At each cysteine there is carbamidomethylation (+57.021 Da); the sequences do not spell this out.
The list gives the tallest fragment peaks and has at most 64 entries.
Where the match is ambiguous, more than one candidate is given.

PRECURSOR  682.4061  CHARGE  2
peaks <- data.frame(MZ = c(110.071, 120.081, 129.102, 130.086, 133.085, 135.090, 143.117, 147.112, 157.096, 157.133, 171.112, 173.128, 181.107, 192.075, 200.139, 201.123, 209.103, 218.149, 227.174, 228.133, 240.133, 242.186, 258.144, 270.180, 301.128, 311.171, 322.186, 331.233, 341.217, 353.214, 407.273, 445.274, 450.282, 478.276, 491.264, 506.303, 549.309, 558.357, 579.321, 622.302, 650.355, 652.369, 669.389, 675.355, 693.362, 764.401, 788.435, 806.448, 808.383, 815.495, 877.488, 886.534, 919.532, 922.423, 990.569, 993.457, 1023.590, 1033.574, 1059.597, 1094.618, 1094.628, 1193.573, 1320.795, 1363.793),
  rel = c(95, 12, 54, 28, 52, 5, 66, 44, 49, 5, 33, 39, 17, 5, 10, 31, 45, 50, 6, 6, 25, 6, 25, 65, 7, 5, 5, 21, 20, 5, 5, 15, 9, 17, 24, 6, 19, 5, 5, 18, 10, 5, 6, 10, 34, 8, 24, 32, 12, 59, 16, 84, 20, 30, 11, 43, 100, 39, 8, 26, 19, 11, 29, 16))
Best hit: [Carbamyl]-LIAHAGSLLNLAK
P(correct): 0.90
Not ruled out: nothing close
Molecular formula: C61H106N18O17; Monoisotopic mass: 1362.7983 Da; Bond coverage: 11 of 12; Organism: Homo sapiens; Measured neutral mass: 1362.798 Da
Peaks accounted for: 147.112 (y1) | 218.149 (y2) | 331.233 (y3) | 445.274 (y4) | 558.357 (y5) | 815.495 (y8) | 886.534 (y9) | 1023.590 (y10) | 1094.628 (y11) | 157.096 (b1) | 270.180 (b2) | 341.217 (b3) | 478.276 (b4) | 549.309 (b5) | 693.362 (b7) | 806.448 (b8) | 919.532 (b9) | 1033.574 (b10) | 130.086 (y1-NH3) | 200.139 (y2-H2O) | 201.123 (y2-NH3) | 675.355 (b7-H2O) | 788.435 (b8-H2O) | 129.102 (a1) | 242.186 (a2) | 450.282 (a4) | 1363.793 (precursor) | 181.107 (AH-CO internal) | 209.103 (AH internal) | 227.174 (LL internal) | 228.133 (LN internal) | 240.133 (GSL-H2O internal) | 258.144 (GSL internal) | 322.186 (IAH internal) | 110.071 (immonium H)

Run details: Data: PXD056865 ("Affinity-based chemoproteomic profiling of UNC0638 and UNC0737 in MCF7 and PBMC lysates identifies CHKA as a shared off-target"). Sampled organism(s): Homo sapiens. Experimental condition: strain: peripheral blood mononuclear cells; material: whole cell lysate; extract: affinity pull-down on immobilised UNC0965 (biotinylated UNC0638). The peptides result from digestion with trypsin. Instrument: Q Exactive. Fragment m/z values are singly charged equivalents where a charge could be assigned, and as recorded otherwise.